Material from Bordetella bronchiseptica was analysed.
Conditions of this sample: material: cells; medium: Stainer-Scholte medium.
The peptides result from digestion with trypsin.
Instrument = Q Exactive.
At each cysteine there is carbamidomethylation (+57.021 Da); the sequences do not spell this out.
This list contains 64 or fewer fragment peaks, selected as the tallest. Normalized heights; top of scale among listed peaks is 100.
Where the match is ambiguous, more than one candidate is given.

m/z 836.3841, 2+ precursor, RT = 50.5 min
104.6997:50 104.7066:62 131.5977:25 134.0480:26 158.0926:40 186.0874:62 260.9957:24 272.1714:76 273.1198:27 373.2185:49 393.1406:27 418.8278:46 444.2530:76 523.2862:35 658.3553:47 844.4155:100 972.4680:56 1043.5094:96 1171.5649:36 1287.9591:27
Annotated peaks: 272.17 = y2, 373.22 = y3, 444.25 = y4, 658.36 = y6, 844.42 = y8, 972.47 = y9, 1043.51 = y10, 1171.56 = y11, 186.09 = b2, 273.12 = b3, 158.09 = a2
Likeliest peptide: NASNNQAQGEVDATPR (prob. 0.99)
Modified residues: none | Precursor error: -4.3 ppm | Share of listed intensity explained: 67% | Bond coverage: 10 of 15 | Organism: Bordetella bronchiseptica | Termini: one end was not made by the enzyme | Residues the ladder does not order: N1-A2, G9-E10, V11-D12, P15-R16